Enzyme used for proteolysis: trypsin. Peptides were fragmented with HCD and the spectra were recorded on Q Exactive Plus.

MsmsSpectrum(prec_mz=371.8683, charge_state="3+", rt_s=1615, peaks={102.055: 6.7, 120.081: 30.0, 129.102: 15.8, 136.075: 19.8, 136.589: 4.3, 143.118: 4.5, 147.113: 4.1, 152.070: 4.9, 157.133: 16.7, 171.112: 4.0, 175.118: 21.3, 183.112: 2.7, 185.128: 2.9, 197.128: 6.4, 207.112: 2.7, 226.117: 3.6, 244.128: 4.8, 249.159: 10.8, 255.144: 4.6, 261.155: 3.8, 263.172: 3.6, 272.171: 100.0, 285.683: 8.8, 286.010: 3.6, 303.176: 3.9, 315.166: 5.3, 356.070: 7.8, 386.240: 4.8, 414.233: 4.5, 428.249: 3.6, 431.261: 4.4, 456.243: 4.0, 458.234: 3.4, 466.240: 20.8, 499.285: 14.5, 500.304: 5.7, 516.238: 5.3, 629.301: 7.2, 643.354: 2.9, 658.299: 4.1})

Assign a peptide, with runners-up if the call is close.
{"AIKDAVEDPR": "secure"}

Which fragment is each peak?
102.055 is immonium E, 136.589 is y2^2, 143.118 is internal AV-CO, 157.133 is a2, 171.112 is internal AV, 175.118 is y1, 185.128 is b2, 244.128 is internal KD, 255.144 is y2-NH3, 272.171 is y2, 315.166 is internal KDA, 414.233 is internal KDAV, 428.249 is b4, 499.285 is b5, 516.238 is y4

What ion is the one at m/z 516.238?
m/z 516.238 is due to y4, that is, the last 4 residues (EDPR), charge 1+.

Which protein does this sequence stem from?
dihydrolipoyllysine-residue succinyltransferase (AXG93_3426s1290, A0A176VF59), residues 453 to 462 (other genes whose proteins hold it: 1).

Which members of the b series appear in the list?
b2, b4 and b5.

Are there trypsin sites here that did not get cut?
1 missed: after K3.